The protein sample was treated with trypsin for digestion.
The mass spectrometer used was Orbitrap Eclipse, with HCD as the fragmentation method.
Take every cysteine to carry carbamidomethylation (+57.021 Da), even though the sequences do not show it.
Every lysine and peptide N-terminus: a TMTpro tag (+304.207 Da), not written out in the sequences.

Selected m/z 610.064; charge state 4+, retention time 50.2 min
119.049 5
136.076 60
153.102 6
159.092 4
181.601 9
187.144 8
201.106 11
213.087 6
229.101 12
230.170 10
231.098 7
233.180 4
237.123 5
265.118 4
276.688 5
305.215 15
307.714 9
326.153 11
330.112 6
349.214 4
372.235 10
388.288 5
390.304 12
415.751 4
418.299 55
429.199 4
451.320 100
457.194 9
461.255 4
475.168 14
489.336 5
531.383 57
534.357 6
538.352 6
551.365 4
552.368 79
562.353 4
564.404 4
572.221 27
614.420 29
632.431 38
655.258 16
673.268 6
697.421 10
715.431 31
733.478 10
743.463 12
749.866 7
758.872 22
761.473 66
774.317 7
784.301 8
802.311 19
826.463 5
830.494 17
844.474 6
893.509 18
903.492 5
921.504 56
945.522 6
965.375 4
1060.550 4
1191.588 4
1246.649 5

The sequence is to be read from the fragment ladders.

The neutral mass of the precursor (m/z 610.064, 4+) is 2436.227 Da.

y series | from C-terminus | start H2O + H+ (19.018):
y1 451.320: +432.302 = K(+304.21)
y2 552.368: +101.048 = T
y3 715.431: +163.063 = Y
y4 844.474: +129.043 = E
y5 945.522: +101.048 = T
y6 1060.550: +115.028 = D
y7 1191.588: +131.038 = M
Going from the last y ion to the whole peptide (MH+): 1245.65 = a stretch of undetermined residues

Reading from the N-terminal end, the b series starts at a proton (1.007):
b1 418.299: +417.292 = L/I with the terminal +304.21
b2 531.383: +113.084 = L/I
b3 632.431: +101.048 = T
b4 761.473: +129.042 = E
b5 921.504: +160.031 = C(+57.02)
b 1246.649: +325.145 = a stretch of undetermined residues

Sequence with mass gaps: LLTEC[gap 325.145]MDTEYTK. Read L as L or I.

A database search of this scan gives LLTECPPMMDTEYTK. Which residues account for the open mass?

325.145 Da is PPM, whose residues add up to 325.146.
Total: 2436.224 Da calculated, 2436.227 Da from the precursor.

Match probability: 0.99
Ions assigned: immonium Y (136.08), internal PM-28 (201.11), internal TE-18 (213.09), internal PM (229.10), internal TE (231.10), internal YT-28 (237.12), internal YT (265.12), y2(2+) (276.69), intact tag (305.22), internal PPM (326.15), y3-18(2+) (349.21), a1 (390.30), b1 (418.30), y1 (451.32), internal PPMM (457.19), internal PMMD (475.17), b2 (531.38), y2-18 (534.36), y2 (552.37), internal PPMMD (572.22), b3-18 (614.42), b3 (632.43), internal PPMMDT (673.27), y3-18 (697.42), y3 (715.43), a4 (733.48), b4-18 (743.46), y10-18(2+) (749.87), y10(2+) (758.87), b4 (761.47), y4-18 (826.46), y4 (844.47), a5 (893.51), b5-18 (903.49), b5 (921.50), y5 (945.52), y6 (1060.55), y7 (1191.59), b8 (1246.65)